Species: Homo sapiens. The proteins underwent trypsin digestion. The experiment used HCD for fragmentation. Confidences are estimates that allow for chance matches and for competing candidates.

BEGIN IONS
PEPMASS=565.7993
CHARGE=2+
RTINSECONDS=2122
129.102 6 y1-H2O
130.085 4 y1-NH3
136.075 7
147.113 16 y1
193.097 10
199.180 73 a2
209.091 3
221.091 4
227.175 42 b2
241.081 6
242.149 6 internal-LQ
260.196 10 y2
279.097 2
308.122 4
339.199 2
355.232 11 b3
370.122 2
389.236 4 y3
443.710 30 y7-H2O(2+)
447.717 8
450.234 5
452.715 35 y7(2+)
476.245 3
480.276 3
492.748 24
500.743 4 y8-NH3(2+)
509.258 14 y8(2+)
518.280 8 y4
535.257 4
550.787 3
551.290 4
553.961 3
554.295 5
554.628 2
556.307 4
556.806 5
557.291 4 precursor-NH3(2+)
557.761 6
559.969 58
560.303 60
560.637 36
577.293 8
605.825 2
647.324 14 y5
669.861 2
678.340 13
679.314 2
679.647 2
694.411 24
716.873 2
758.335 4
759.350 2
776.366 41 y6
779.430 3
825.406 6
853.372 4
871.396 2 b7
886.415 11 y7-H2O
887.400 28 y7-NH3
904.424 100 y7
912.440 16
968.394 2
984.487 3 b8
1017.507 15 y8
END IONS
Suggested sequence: LLQQ[Deamidated]EEEIK (confidence 99%)
Modified residues: deamidation on Q4 | Molecular formula: C49H83N11O19 | Share of listed intensity explained: 57% | Source protein: Arginine--tRNA ligase, cytoplasmic (RARS1, P54136) | Protein positions: 12-20 | Species: Homo sapiens | Measured neutral mass: 1129.584 Da | Residues whose order the peaks leave open: none